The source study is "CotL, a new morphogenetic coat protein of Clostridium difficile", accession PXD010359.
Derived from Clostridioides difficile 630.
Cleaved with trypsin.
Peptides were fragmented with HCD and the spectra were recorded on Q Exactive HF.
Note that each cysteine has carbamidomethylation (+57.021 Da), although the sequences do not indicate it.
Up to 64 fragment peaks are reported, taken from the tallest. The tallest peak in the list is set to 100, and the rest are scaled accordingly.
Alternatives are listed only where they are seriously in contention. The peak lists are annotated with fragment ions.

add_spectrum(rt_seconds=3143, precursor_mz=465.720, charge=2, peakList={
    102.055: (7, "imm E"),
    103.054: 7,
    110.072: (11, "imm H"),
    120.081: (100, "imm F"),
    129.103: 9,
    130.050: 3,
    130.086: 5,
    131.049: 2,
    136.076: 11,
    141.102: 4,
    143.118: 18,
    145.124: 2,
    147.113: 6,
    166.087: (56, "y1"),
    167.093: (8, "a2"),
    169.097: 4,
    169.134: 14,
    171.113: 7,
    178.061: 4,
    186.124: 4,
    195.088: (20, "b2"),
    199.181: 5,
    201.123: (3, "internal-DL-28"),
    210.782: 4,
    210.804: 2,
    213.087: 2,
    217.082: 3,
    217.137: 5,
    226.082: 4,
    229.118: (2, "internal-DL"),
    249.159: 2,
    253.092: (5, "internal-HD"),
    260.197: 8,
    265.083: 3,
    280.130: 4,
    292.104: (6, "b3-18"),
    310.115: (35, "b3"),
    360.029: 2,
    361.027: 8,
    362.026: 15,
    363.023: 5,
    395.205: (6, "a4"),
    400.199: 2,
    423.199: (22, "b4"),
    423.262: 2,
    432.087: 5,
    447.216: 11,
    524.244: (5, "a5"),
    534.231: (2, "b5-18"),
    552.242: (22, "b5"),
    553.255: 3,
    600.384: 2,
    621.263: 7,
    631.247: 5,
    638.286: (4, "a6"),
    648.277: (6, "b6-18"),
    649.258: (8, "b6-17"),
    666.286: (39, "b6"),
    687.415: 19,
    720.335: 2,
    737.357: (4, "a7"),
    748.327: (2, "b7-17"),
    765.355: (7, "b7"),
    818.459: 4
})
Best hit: GHDLENVF
Match confidence: high, 99%
Elemental formula: C41H59N11O14
Calculated monoisotopic mass: 929.4243 Da
Bond coverage: 6 of 7
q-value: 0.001
Protein: Oxidoreductase (CD630_16230, Q186H7)
Taxon: Clostridioides difficile
Specificity: one end was not made by the enzyme
Order not shown by the fragments: G1-H2